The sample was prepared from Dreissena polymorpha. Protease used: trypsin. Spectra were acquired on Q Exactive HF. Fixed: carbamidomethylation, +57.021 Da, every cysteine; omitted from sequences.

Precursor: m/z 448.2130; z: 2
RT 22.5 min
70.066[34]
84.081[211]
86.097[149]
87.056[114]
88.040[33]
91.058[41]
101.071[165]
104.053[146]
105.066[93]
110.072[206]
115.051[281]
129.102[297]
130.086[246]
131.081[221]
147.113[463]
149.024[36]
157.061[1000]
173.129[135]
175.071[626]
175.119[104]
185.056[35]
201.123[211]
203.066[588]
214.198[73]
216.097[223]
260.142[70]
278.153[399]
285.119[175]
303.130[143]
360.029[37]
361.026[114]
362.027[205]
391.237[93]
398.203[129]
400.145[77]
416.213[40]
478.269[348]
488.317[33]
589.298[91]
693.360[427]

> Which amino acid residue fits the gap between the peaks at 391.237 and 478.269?
Between the peaks lies a gap of 87.032, matching serine (S), for which the residue mass is 87.032.

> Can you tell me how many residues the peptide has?
It has 8 residues.

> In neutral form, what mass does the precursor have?
That works out to 894.411 Da: (m/z − 1.00728) × 2.

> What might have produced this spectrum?
SDSQSLMK
Conf.: 99%

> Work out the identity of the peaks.
m/z 84.081: immonium K-NH3
m/z 86.097: immonium L/I
m/z 88.040: immonium D
m/z 101.071: immonium Q
m/z 104.053: immonium M
m/z 129.102: y1-H2O
m/z 130.086: y1-NH3
m/z 147.113: y1
m/z 173.129: internal SL-CO
m/z 175.071: a2
m/z 185.056: b2-H2O
m/z 201.123: internal SL
m/z 203.066: b2
m/z 216.097: internal SQ
m/z 260.142: y2-H2O
m/z 278.153: y2
m/z 285.119: internal SQS-H2O
m/z 303.130: internal SQS
m/z 391.237: y3
m/z 400.145: b4-H2O
m/z 416.213: internal SQSL
m/z 478.269: y4
m/z 589.298: y5-NH3
m/z 693.360: y6

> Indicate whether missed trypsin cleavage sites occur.
Zero missed sites.